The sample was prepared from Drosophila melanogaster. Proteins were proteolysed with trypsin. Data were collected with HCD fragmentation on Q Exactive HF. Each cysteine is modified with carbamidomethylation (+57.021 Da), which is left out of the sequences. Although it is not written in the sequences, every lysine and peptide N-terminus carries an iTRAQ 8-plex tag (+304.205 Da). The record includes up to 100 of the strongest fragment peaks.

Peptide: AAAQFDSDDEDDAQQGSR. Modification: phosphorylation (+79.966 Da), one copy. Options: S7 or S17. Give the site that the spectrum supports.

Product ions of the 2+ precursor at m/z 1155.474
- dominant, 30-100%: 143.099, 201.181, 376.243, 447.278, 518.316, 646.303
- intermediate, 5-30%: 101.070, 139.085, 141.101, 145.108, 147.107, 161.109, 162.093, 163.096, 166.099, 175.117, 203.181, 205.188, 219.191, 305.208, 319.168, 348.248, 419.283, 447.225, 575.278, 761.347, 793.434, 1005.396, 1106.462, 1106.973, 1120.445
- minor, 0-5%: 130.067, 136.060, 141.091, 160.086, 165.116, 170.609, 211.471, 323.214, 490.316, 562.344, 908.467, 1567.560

With the modification on S7 there is a fit to y(3) at 319.168, y(7) at 761.347 and y(9) at 1005.396; with it on S17 there is not. Assigned site S7: AAAQFDS[Phospho]DDEDDAQQGSR.

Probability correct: 0.99
Assignments: 101.070 (imm. Q), 175.117 (y(1)), 305.208 (whole tag), 319.168 (y(3)), 348.248 (a(1)), 376.243 (b(1)), 419.283 (a(2)), 447.225 (y(4)), 447.278 (b(2)), 490.316 (a(3)), 518.316 (b(3)), 575.278 (y(5)), 761.347 (y(7)), 793.434 (b(5)), 908.467 (b(6)), 1005.396 (y(9)), 1106.462 (p-H3PO4^2), 1120.445 (y(10))